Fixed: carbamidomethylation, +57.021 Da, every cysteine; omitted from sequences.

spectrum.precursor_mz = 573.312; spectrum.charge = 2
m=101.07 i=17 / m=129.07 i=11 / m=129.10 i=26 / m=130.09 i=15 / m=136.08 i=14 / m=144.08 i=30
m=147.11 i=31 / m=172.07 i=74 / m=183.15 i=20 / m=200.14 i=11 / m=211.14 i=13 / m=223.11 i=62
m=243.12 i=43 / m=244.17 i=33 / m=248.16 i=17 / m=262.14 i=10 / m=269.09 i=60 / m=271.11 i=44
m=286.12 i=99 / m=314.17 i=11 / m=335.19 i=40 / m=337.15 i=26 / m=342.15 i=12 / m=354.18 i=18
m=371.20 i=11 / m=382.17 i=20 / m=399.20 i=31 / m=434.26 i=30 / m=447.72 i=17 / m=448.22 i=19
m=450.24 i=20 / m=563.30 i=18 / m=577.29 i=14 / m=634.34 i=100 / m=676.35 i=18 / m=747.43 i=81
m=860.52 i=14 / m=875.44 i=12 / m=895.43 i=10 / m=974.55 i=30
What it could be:
* [Carbamyl]-QNLIAEVSTK | 0.99
Formula: C48H84N14O18; Theoretical neutral mass: 1144.6088 Da; Explained intensity: 64%; Cleavages seen: 9 of 9; Protein: Carbamoyl-phosphate synthase [ammonia], mitochondrial (CPS1, P31327); Residues: 198-207; Taxon: Homo sapiens; Precursor neutral mass: 1144.609 Da; Order taken from the database: none
Fragment assignments:
m=101.07 i=17 [Imm-Q] / m=129.07 i=11 [unknown] / m=129.10 i=26 [y1-H2O] / m=130.09 i=15 [y1-NH3] / m=136.08 i=14 [unknown] / m=144.08 i=30 [a1]
m=147.11 i=31 [y1] / m=172.07 i=74 [b1] / m=183.15 i=20 [unknown] / m=200.14 i=11 [unknown] / m=211.14 i=13 [unknown] / m=223.11 i=62 [unknown]
m=243.12 i=43 [unknown] / m=244.17 i=33 [unknown] / m=248.16 i=17 [y2] / m=262.14 i=10 [unknown] / m=269.09 i=60 [b2-NH3] / m=271.11 i=44 [unknown]
m=286.12 i=99 [b2] / m=314.17 i=11 [int IAE] / m=335.19 i=40 [y3] / m=337.15 i=26 [unknown] / m=342.15 i=12 [unknown] / m=354.18 i=18 [unknown]
m=371.20 i=11 [a3] / m=382.17 i=20 [b3-NH3] / m=399.20 i=31 [b3] / m=434.26 i=30 [y4] / m=447.72 i=17 [unknown] / m=448.22 i=19 [unknown]
m=450.24 i=20 [unknown] / m=563.30 i=18 [y5] / m=577.29 i=14 [unknown] / m=634.34 i=100 [y6] / m=676.35 i=18 [unknown] / m=747.43 i=81 [y7]
m=860.52 i=14 [y8] / m=875.44 i=12 [unknown] / m=895.43 i=10 [unknown] / m=974.55 i=30 [y9]

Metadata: Taxonomy: Homo sapiens. Sample conditions: method: Q Exactive, LC-MS/MS. Digested with trypsin. Fragmentation was done with HCD.